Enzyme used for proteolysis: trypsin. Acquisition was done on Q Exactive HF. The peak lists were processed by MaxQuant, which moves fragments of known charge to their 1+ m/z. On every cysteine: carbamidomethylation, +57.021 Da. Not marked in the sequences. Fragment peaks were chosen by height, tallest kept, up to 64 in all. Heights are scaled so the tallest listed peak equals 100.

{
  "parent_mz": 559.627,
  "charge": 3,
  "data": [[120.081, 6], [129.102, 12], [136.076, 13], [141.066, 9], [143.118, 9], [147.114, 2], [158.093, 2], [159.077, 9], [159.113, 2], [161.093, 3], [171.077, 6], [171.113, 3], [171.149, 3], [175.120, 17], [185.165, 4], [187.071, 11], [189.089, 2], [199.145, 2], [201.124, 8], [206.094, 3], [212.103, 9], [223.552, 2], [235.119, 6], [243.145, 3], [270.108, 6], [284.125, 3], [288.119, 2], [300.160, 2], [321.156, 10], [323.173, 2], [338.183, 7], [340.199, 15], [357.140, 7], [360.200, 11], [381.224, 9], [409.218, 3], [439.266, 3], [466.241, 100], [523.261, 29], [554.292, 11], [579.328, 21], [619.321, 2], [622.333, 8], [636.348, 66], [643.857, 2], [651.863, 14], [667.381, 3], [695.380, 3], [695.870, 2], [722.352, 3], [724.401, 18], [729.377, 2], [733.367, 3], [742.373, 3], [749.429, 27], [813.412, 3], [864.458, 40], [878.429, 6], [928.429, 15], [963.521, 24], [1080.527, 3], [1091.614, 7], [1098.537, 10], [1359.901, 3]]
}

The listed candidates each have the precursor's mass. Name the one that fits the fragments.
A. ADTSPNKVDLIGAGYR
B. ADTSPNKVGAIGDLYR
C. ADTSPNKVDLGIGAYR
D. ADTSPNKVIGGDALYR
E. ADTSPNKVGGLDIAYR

Answer: C
Number of matched b and y ions: 15 for A, 10 for B, 17 for C, 10 for D and 11 for E.

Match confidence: 99%
Labelled peaks:
* 136.076 = Imm-Y
* 143.118 = int LG-CO
* 158.093 = y(1)-NH3
* 159.077 = a(2)
* 161.093 = int TS-CO
* 171.077 = int TS-H2O
* 171.113 = int LG
* 175.120 = y(1)
* 187.071 = b(2)
* 189.089 = int TS
* 212.103 = int PN
* 243.145 = int NK
* 270.108 = b(3)-H2O
* 288.119 = b(3)
* 321.156 = y(2)-NH3
* 338.183 = y(2)
* 340.199 = int PNK
* 357.140 = b(4)-H2O
* 409.218 = y(3)
* 439.266 = int PNKV
* 466.241 = y(4)
* 554.292 = int PNKVD
* 579.328 = y(5)
* 619.321 = y(6)-NH3
* 636.348 = y(6)
* 651.863 = y(12)++
* 667.381 = int PNKVDL
* 695.380 = y(13)++
* 749.429 = y(7)
* 813.412 = b(8)
* 864.458 = y(8)
* 928.429 = b(9)
* 963.521 = y(9)
* 1080.527 = b(11)-H2O
* 1091.614 = y(10)
* 1098.537 = b(11)